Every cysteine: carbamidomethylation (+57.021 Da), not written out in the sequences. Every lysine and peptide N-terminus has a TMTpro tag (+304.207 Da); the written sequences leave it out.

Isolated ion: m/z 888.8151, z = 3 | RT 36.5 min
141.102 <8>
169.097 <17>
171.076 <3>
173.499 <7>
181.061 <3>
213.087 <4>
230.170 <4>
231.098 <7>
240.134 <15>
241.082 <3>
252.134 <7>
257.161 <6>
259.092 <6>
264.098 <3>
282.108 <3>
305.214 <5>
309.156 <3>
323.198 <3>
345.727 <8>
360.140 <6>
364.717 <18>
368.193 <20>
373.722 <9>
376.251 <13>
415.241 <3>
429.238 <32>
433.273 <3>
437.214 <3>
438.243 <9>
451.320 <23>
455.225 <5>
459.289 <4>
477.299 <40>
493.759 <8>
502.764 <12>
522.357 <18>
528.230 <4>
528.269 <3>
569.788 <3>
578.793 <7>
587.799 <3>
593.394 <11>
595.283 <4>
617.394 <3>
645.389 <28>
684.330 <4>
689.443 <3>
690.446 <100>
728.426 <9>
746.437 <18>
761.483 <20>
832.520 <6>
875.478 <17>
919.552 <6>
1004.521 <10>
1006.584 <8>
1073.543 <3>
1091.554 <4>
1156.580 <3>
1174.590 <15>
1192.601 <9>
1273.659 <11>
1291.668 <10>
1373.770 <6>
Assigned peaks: 451.320 (y1), 522.357 (y2), 593.394 (y3), 690.446 (y4), 345.727 (y4(2+)), 761.483 (y5), 832.520 (y6), 919.552 (y7), 1006.584 (y8), 1373.770 (y12), 376.251 (b1), 477.299 (b2), 645.389 (b4), 746.437 (b5), 875.478 (b6), 1004.521 (b7), 1091.554 (b8), 1192.601 (b9), 1291.668 (b10), 459.289 (b2-H2O), 728.426 (b5-H2O), 1073.543 (b8-H2O), 1174.590 (b9-H2O), 1273.659 (b10-H2O), 617.394 (a4), 141.102 (internal PA-CO), 169.097 (internal PA), 213.087 (internal TE-H2O), 231.098 (internal TE), 240.134 (internal PAA), 241.082 (internal EE-H2O), 259.092 (internal EE), 360.140 (internal TEE), 368.193 (internal PAAQ), 455.225 (internal PAAQS), 528.230 (internal PATEE), 305.214 (whole tag)
Peptide: ATPATEESTVPAAQSSAAPAAK, probability 99%
Modified residues: only the fixed ones | Formula: C102[13C]14H192N26[15N]4O40 | Monoisotopic mass: 2663.4263 Da | Mass error: -1.1 ppm | Backbone bonds with an ion: 17 of 21 | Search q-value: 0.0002 | Protein match: CaM kinase-like vesicle-associated protein (Camkv, Q63092) | Location: 437-458 | Species: Rattus norvegicus | Observed mass: 2663.423 Da | Stretches of unproven order: P3-A4, P11-Q14

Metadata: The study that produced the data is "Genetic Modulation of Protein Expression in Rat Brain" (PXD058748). This one is from Rattus norvegicus. Sample conditions: material: whole brain. Proteolysis was carried out with trypsin. Recorded with HCD fragmentation (instrument: Orbitrap Fusion).